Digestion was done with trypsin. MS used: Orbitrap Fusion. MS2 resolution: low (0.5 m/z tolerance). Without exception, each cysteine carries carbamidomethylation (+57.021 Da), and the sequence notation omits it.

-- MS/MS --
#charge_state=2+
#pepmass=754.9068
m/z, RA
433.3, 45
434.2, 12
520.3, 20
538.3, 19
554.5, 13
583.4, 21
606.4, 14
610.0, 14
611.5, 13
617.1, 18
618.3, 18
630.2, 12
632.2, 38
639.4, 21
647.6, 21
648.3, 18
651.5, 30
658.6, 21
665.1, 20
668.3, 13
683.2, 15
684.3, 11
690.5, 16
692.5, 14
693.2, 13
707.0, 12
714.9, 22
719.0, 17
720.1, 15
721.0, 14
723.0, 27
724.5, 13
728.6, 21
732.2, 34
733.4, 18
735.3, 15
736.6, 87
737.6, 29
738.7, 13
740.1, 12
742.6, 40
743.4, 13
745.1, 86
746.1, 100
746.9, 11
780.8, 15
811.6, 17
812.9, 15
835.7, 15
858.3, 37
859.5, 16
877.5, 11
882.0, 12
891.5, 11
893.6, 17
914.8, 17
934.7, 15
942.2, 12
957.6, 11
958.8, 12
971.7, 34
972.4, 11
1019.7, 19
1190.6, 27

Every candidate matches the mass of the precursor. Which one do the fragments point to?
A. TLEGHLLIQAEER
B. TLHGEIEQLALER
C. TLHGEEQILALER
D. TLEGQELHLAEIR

Selected: A, TLEGHLLIQAEER.

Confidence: 0.99
Assignments:
mz,ion
433.3,y3
434.2,y3 isotope
520.3,b5-H2O
538.3,b5
583.4,y10++
632.2,y5
651.5,b6
745.1,y6
746.1,precursor-H2O++
858.3,y7
877.5,b8
971.7,y8